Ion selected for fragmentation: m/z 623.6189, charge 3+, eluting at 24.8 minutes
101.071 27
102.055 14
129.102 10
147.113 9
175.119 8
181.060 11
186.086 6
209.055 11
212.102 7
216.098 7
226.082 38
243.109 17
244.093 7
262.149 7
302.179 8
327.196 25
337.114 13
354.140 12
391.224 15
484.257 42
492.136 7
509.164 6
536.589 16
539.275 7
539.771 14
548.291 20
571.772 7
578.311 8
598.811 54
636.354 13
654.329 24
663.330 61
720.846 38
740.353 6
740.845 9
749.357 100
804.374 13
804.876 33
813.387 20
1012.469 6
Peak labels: {"749.357": "y13^2+", "663.330": "y11^2+", "598.811": "y10^2+", "484.257": "y8^2+", "720.846": "y12^2+", "226.082": "b2-18", "804.876": "y14-17^2+", "101.071": "imm. Q", "327.196": "y5^2+", "654.329": "y11-18^2+", "548.291": "y9^2+", "813.387": "y14^2+", "243.109": "int(NQ)", "391.224": "y6^2+", "539.771": "y9-17^2+", "102.055": "a1", "636.354": "y5-17", "804.374": "y14-18^2+", "354.140": "b3-18", "740.845": "y13-17^2+", "175.119": "y1", "216.098": "a2", "244.093": "b2", "740.353": "y13-18^2+", "186.086": "int(QG)"}
Putative peptide: ENQGDETQGQ(+0.98)QPPQRR, 80%; else ENQGDETQGQQ(+0.98)PPQRR, 15%
Precursor neutral mass: 1867.835 Da

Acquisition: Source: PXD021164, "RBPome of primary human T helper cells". The sample comes from Homo sapiens. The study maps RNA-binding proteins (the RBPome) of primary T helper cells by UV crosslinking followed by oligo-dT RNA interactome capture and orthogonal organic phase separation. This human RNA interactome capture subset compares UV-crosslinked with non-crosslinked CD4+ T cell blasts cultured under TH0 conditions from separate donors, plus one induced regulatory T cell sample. The sample: material: CD4+ T helper cells (TH0 culture); treatment: UV crosslinking; extract: oligo-dT RNA interactome capture eluate, RNase treated. Peptides were generated by digestion with trypsin. How were the spectra acquired? On Q Exactive HF, using HCD.